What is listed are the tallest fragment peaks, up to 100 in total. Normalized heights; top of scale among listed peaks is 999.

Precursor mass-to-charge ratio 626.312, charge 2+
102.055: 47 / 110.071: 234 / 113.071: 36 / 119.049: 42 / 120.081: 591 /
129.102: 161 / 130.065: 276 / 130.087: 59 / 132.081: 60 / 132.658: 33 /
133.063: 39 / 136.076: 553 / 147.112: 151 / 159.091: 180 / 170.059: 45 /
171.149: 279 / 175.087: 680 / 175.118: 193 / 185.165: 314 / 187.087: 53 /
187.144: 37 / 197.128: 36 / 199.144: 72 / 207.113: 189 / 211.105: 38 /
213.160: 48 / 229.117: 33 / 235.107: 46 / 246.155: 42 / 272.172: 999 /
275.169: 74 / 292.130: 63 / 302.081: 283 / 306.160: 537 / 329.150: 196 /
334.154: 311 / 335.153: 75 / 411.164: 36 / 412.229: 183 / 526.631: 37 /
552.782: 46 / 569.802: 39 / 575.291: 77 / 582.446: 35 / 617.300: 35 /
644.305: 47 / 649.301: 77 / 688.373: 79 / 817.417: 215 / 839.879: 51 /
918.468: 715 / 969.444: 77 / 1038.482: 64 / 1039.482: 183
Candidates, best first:
1. FWTEIYHGAK (high)
Elemental formula: C61H82N14O15 | Theoretical neutral mass: 1250.6084 Da | Bonds covered: 8 of 9 | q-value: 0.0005 | Neutral mass: 1250.609 Da | Residues the ladder does not order: G8-A9
Assignments: 102.055 imm. E, 110.071 imm. H, 120.081 imm. F, 129.102 y1-18, 130.087 y1-17, 136.076 imm. Y, 147.112 y1, 159.091 imm. W, 275.169 y3, 306.160 a2, 334.154 b2, 412.229 y4, 552.782 y9(2+), 575.291 y5, 617.300 p-18(2+), 688.373 y6, 817.417 y7, 918.468 y8

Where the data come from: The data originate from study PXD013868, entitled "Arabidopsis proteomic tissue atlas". Taxon: Arabidopsis thaliana. Proteolysis: trypsin. Instrument: Q Exactive HF; fragmentation: HCD.